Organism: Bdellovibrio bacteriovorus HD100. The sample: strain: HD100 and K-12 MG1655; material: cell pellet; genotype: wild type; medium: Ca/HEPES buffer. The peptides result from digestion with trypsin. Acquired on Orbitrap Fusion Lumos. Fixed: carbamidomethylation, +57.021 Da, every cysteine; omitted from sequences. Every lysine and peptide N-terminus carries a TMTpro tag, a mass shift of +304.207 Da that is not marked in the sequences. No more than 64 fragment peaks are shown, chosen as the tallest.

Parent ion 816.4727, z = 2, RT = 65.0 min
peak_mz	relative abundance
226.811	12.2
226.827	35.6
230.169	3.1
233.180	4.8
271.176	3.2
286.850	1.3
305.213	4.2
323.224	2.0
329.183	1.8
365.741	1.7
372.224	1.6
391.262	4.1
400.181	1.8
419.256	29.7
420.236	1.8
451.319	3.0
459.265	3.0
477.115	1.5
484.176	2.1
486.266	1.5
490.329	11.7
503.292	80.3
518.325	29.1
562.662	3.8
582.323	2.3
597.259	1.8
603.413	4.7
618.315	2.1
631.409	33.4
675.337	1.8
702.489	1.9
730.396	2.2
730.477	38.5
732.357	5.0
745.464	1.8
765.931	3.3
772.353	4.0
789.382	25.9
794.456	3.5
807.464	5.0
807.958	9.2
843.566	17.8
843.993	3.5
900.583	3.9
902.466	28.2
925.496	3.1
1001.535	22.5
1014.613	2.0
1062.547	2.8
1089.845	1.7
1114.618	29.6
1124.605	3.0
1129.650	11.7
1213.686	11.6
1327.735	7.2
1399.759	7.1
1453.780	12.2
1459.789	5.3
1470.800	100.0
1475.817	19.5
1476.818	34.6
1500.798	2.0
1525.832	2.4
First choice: NVLVIGGGDGGTIR
Posterior probability: 0.99
Runners-up: none found
Chemical formula: C64[13C]7H123N19[15N]2O22; Cleavages seen: 9 of 13; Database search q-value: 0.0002; Neutral mass: 1630.931 Da; Order taken from the database: G10-R14
Marked peaks:
503.292,y5
618.315,y6
675.337,y7
732.357,y8
789.382,y9
902.466,y10
1001.535,y11
1114.618,y12
1213.686,y13
419.256,b1
518.325,b2
631.409,b3
730.477,b4
843.566,b5
900.583,b6
1014.613,b8
1129.650,b9
271.176,y2-NH3
372.224,y3-NH3
486.266,y5-NH3
772.353,y9-NH3
391.262,a1
490.329,a2
603.413,a3
807.464,parent-H2O++
807.958,parent-NH3++
329.183,internal GGTI
305.213,tag ion